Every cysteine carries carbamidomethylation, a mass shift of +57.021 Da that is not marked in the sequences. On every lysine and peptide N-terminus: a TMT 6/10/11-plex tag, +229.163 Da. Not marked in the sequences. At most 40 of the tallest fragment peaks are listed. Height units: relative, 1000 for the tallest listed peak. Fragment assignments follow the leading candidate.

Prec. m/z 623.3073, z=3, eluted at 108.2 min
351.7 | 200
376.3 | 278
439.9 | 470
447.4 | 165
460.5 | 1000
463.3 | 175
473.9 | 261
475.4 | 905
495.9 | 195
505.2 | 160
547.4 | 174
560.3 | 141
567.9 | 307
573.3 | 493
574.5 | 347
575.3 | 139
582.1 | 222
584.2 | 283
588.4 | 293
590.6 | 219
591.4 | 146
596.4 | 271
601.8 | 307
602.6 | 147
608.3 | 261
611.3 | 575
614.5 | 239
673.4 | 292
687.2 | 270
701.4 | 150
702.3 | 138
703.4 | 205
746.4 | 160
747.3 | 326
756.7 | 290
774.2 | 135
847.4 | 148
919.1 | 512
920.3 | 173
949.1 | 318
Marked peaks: 919.1 is y7, 460.5 is y7(2+), 495.9 is y8(2+), 584.2 is b4, 747.3 is b5, 949.1 is b7, 475.4 is b7(2+), 588.4 is b9(2+), 703.4 is b11(2+), 847.4 is b13(2+), 774.2 is b12-H2O(2+), 920.3 is y7 13C
Interpretation: GSPLYMAPEMVCQR
Estimated probability: 90%
Other contenders: none in contention
Mods: only the fixed ones; Theoretical neutral mass: 1866.8993 Da; Precursor error: +0.4 ppm; Share of listed intensity explained: 39%; Bond coverage: 7 of 13; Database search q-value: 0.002; From protein: Serine/threonine-protein kinase ULK3 (ULK3, Q6PHR2); Precursor neutral mass: 1866.900 Da; Order taken from the database: G1-L4, P8-E9, M10-V11, C12-Q13

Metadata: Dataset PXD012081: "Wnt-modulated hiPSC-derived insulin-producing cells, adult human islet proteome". Sample from Homo sapiens. Proteins were digested with trypsin. Instrument used: Orbitrap Fusion. Fragmentation used: CID. Fragments were measured at unit resolution, so match them within 0.5 m/z.